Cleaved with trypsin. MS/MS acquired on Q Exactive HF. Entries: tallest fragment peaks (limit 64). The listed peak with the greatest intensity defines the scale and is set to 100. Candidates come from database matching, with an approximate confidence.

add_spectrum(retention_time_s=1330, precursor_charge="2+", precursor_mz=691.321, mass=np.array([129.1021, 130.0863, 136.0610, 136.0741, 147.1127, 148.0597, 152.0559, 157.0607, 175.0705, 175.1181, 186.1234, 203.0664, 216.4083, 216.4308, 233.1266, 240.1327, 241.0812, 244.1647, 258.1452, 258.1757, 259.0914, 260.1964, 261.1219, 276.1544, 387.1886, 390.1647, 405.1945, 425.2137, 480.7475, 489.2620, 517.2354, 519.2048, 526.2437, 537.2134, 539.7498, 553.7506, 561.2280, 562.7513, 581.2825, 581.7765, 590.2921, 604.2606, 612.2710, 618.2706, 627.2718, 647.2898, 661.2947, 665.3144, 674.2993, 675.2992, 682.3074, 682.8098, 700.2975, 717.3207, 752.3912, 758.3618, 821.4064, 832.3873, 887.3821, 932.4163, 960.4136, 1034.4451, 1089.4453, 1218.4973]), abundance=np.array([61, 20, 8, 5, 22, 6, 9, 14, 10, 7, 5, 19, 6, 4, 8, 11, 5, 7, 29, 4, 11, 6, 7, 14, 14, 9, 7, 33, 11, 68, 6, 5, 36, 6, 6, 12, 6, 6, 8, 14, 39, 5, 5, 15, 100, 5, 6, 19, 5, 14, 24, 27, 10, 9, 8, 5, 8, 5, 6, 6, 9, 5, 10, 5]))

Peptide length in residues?
Peptide length = 11 residues.

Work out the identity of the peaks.
129.1021	y1-H2O
130.0863	y1-NH3
136.0741	imm Y
147.1127	y1
175.0705	a2
203.0664	b2
233.1266	internal PY-CO
241.0812	internal EE-H2O
258.1452	y2-H2O
259.0914	internal EE
261.1219	internal PY
276.1544	y2
387.1886	y3-H2O
390.1647	internal PYE
405.1945	y3
480.7475	y7-NH3 2+
489.2620	y7 2+
519.2048	internal PYEE
553.7506	b9 2+
561.2280	b5
581.2825	y9-H2O 2+
581.7765	y9-NH3 2+
590.2921	y9 2+
618.2706	b10 2+
665.3144	y5
682.3074	precursor-H2O 2+
682.8098	precursor-NH3 2+
700.2975	b6-NH3
717.3207	b6
821.4064	y6
960.4136	b8-NH3
1089.4453	b9-NH3
1218.4973	b10-NH3

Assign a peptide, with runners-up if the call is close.
SDSDRRPYEEK (near certain)